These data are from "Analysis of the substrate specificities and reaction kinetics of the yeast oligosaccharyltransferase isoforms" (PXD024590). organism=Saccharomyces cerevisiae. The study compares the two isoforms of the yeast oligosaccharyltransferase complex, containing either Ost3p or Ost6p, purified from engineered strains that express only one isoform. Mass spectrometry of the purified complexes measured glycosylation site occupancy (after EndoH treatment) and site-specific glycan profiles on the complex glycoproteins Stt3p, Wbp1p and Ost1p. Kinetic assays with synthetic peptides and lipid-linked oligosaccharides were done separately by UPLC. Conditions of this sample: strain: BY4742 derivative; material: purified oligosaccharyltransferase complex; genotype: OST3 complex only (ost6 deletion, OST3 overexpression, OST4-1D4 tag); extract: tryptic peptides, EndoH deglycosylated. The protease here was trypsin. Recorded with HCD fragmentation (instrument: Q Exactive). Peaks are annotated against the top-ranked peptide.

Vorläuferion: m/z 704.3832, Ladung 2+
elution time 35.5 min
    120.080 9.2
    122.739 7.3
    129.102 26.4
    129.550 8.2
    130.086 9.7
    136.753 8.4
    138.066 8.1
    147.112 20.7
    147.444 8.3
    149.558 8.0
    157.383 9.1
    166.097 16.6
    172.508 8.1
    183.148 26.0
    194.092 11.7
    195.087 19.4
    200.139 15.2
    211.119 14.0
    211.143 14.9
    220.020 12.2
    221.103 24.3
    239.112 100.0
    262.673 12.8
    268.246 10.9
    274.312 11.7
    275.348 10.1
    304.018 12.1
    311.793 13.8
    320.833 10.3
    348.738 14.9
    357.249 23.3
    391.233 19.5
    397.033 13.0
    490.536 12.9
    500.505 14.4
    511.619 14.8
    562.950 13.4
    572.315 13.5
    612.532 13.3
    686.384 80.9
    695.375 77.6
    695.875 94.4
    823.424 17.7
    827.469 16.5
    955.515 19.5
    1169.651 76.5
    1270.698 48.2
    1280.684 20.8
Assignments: 129.102: y1-H2O, 130.086: y1-NH3, 147.112: y1, 183.148: int. PI-CO, 211.119: a2, 211.143: int. PI, 221.103: b2-H2O, 239.112: b2, 357.249: y3, 695.375: b6, 695.875: p-NH3^2+, 823.424: b7, 955.515: y8, 1169.651: y10, 1270.698: y11
Hits:
1. HTTLELQNNPIK	99%
Chemical formula: C61H102N18O20
Monoisotopic mass: 1406.7518 Da
Precursor error: +0.0 ppm
Share of listed intensity explained: 55%
Bonds covered: 7 of 11
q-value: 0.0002
Species: Saccharomyces cerevisiae